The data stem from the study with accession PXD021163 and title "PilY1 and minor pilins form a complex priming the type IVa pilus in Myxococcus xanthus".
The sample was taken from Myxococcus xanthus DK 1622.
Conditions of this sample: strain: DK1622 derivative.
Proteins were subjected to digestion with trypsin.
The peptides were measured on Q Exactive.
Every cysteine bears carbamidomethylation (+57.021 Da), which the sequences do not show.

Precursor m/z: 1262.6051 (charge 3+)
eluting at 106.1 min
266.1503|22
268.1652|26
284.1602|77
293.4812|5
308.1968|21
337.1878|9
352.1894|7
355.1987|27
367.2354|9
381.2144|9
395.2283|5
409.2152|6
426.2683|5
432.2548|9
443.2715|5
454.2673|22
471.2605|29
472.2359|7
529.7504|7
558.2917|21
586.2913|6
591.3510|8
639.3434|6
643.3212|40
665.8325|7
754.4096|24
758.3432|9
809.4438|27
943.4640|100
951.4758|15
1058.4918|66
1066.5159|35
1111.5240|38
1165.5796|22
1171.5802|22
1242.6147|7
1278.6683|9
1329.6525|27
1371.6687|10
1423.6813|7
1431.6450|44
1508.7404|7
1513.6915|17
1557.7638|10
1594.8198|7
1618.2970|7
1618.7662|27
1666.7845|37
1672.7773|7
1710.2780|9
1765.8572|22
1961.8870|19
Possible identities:
#1 AVPVSPPIYPAAVNWFDSSDDLDSALDGKDYAYAR | 0.90
Monoisotopic mass: 3784.7897 Da
Precursor error: +1.0 ppm
Intensity explained: 63%
Bond coverage: 15 of 34
Protein: Cys/Met metabolism PLP-dependent enzyme (MXAN_1955, Q1DAY0)
Protein positions: 21-55
Observed mass: 3784.793 Da
Residues the ladder does not order: A1-P3, P6-Y9, P10-D17, S18-D20, L22-D23, G28-K29, Y31-A32, Y33-R35
Labelled peaks: {"266.1503": "int. PVS-H2O", "268.1652": "b3", "284.1602": "int. PVS", "308.1968": "int. PPI", "367.2354": "b4", "381.2144": "int. PVSP", "395.2283": "int. SPPI", "409.2152": "y3", "454.2673": "b5", "471.2605": "int. PPIY", "472.2359": "y8++", "529.7504": "y9++", "586.2913": "y10++", "591.3510": "int. PVSPPI", "643.3212": "y5", "758.3432": "y6", "943.4640": "y8", "1058.4918": "y9", "1171.5802": "y10", "1242.6147": "y11", "1329.6525": "y12", "1431.6450": "y26++", "1557.7638": "y14", "1666.7845": "y30++", "1672.7773": "y15", "1710.2780": "y31++", "1961.8870": "y18"}